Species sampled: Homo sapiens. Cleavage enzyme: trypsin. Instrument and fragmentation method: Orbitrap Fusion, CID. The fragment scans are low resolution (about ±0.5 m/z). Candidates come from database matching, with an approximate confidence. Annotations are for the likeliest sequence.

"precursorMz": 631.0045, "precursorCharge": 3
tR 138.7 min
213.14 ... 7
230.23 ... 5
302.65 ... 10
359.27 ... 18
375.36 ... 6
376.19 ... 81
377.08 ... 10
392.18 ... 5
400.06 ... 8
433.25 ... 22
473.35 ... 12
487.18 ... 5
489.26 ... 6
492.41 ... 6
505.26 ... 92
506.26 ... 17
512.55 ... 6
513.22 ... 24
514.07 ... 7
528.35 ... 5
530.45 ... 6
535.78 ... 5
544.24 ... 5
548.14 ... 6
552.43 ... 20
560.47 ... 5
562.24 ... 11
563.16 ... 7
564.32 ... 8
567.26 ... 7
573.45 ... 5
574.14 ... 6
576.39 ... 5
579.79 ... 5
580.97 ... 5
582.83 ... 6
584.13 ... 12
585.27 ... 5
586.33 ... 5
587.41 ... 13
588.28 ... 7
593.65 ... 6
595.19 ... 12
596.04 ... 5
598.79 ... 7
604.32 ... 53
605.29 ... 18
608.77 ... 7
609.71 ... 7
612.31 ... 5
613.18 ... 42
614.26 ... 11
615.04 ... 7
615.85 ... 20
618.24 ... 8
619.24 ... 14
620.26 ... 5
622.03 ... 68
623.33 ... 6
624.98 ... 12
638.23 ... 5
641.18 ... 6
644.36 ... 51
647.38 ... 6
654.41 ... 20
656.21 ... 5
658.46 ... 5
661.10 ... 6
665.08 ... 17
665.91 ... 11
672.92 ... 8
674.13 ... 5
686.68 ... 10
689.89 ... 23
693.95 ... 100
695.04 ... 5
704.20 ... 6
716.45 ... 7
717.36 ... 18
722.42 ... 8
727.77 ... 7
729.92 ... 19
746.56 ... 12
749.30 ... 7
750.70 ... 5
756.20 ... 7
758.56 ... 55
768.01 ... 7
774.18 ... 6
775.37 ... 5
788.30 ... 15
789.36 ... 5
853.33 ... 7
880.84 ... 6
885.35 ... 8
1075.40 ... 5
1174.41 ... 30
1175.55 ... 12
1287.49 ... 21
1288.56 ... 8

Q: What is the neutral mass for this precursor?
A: Computed: 1889.992 Da. Method: (m/z − 1.00728) × 3.

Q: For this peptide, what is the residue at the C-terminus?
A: K = lysine.

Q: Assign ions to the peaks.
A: 376.19 is y1; 505.26 is y2; 604.32 is y3; 302.65 is y3++; 717.36 is y4; 552.43 is y8++; 654.41 is y10++; 689.89 is y11++; 746.56 is y12++; 400.06 is b4; 513.22 is b5; 584.13 is b6; 641.18 is b7; 788.30 is b8; 1075.40 is b11; 1174.41 is b12; 1287.49 is b13; 644.36 is b13++; 693.95 is b14++; 758.56 is b15++; 586.33 is y3-H2O; 623.33 is b7-H2O; 885.35 is b9-H2O; 624.98 is parent-H2O+++; 377.08 is y1 iso1; 506.26 is y2 iso1; 514.07 is b5 iso1; 585.27 is b6 iso1; 605.29 is y3 iso1; 789.36 is b8 iso1; 1175.55 is b12 iso1; 1288.56 is b13 iso1

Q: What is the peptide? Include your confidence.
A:
#1 NADVIAGFDDGVIVEK(tmt) (confident, 99%)

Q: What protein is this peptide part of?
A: ATP-dependent translocase ABCB1 (ABCB1, P08183), residues 594 to 609.